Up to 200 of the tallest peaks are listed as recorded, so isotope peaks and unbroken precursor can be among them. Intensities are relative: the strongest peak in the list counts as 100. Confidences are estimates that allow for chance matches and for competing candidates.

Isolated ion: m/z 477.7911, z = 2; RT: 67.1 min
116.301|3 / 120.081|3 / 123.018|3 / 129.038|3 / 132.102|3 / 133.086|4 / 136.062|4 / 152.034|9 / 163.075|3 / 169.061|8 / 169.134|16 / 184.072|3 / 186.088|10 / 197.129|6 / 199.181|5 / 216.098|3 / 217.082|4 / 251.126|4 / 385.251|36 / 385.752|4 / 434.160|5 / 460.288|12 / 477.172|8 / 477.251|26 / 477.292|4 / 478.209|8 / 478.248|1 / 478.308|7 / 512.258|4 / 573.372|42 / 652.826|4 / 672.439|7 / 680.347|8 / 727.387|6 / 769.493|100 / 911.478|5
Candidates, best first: {"GQPVLSVRV": 0.99}
PTMs: none; Chemical formula: C42H75N13O12; Theoretical neutral mass: 953.5658 Da; Bond coverage: 4 of 8; Source protein: DENN domain-containing protein 4B (DENND4B, O75064); Organism: Homo sapiens; Residues the ladder does not order: G1-Q2, S6-V9
Fragment matches: 169.061: b2-NH3, 169.134: PV-CO internal, 186.088: b2, 197.129: PV internal, 385.251: y7++, 385.752: y7++ isotope, 460.288: y4, 573.372: y5, 672.439: y6, 769.493: y7

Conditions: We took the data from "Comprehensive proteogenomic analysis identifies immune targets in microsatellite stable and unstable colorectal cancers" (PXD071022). organism=Homo sapiens. The peptides were not produced by a protease digestion step. The instrument was Orbitrap Ascend.